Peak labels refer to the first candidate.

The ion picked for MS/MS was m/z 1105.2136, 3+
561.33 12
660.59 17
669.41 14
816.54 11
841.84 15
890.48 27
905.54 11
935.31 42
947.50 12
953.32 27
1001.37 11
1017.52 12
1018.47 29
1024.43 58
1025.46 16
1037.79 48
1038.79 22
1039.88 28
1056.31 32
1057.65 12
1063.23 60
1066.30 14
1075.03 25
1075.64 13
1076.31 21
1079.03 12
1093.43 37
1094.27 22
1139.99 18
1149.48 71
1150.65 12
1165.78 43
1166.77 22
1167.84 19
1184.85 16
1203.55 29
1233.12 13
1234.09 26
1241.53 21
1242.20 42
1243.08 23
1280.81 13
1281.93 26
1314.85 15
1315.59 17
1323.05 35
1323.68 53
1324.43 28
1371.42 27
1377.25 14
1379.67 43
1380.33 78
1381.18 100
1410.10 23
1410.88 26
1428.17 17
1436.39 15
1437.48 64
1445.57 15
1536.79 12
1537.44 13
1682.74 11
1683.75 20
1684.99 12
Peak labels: 561.33 = y4 | 660.59 = y5 | 669.41 = b6 | 816.54 = b14++ | 841.84 = y14++ | 890.48 = y7 | 935.31 = y15++ | 953.32 = b17++ | 1017.52 = b9 or b18++ | 1024.43 = y26+++ | 1037.79 = y8 | 1038.79 = y8 iso1 | 1056.31 = y17++ | 1057.65 = b10-NH3 | 1066.30 = b19-H2O++ | 1075.03 = b19++ | 1149.48 = y19++ | 1165.78 = y9 | 1166.77 = y9 iso1 | 1184.85 = y20++ | 1203.55 = b11 or b21-H2O++ | 1241.53 = y21++ | 1280.81 = y10 | 1323.05 = y22++ | 1377.25 = b24++ | 1379.67 = y23++ | 1436.39 = y24++ | 1682.74 = y14
Assignment: KDAQILYNAGENKWGTDEDKFTEVLC(cam)LR (0.99)
Share of listed intensity explained: 43%; Bonds covered: 17 of 27; Protein: Annexin A3 (Anxa3, O35639); Protein positions: 177-204; Taxon: Mus musculus; Stretches of unproven order: K1-D2, A3-Q4, G10-E11, N12-K13, G15-D17, T22-E23, L25-R28

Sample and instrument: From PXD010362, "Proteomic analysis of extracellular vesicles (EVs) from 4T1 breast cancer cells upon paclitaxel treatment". Derived from Mus musculus. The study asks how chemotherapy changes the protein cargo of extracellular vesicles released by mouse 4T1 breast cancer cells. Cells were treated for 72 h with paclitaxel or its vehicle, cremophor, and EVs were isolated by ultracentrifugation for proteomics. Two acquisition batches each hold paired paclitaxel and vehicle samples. Conditions of this sample: strain: 4T1; material: extracellular vesicles; treatment: vehicle (cremophor); time: 72 h; medium: EV-depleted medium with 5% FBS. MS instrument: LTQ Orbitrap Elite. Expect fragment mass errors of up to 0.5 m/z.